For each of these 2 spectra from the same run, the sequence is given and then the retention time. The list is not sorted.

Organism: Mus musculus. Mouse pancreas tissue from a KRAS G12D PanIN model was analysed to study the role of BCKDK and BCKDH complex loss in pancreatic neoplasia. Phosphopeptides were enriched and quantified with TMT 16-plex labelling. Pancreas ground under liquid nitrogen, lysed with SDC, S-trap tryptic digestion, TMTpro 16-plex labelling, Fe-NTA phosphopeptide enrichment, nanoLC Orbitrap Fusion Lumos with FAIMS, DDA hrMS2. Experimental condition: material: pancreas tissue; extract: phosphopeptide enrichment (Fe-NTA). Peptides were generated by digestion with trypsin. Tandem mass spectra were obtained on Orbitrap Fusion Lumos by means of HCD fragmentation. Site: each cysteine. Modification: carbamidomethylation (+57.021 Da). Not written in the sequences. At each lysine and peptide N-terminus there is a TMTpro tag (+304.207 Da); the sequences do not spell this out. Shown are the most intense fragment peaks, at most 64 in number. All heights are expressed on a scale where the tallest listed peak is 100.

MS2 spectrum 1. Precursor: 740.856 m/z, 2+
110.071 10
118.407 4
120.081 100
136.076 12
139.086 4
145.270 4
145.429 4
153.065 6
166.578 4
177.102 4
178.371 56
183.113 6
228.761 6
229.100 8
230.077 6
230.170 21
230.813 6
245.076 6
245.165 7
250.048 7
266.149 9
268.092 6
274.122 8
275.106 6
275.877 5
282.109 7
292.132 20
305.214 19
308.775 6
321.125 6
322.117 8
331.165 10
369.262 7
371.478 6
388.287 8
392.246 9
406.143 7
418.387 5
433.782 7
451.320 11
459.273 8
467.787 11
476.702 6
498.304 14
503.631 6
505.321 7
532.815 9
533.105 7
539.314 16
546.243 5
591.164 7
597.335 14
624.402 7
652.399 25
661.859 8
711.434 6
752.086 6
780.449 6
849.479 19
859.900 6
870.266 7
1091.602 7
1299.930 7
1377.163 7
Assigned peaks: 292.132 = y(2) +CL | 392.246 = b(1) +S | 539.314 = b(2) +F | 652.399 = b(3) +L | 780.449 = b(4) +Q | 274.122 = y(2)-H2O | 849.479 = b(5)-H3PO4 | 1091.602 = b(7)-H3PO4 | 624.402 = a(3) | 120.081 = F immonium | 305.214 = cleaved tag
Sequence: SFLQS[Phospho]LECL (prob. 99%)
tR = 163.8 min

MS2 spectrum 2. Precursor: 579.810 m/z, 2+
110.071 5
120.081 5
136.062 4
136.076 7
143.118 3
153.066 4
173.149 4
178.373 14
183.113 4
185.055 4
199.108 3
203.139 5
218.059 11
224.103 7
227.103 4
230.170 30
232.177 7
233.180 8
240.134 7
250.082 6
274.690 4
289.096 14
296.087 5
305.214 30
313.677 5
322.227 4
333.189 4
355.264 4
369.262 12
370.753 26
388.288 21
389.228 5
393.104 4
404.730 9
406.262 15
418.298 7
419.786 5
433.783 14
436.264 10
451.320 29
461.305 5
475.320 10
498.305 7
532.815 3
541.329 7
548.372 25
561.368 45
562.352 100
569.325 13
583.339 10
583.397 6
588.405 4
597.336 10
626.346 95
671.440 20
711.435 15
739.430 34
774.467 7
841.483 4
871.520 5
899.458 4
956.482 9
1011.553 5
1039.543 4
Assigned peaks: 203.139 = y(2) +AI | 406.262 = b(1) +T | 569.325 = b(2) +Y | 626.346 = b(3) +G | 739.430 = b(4) +I | 899.458 = b(5) +C | 956.482 = b(6) +G | 541.329 = a(2) | 711.435 = a(4) | 289.096 = internal-CGA | 136.076 = Y immonium | 305.214 = cleaved tag
Sequence: TYGICGAI (prob. 98%)
tR = 101.0 min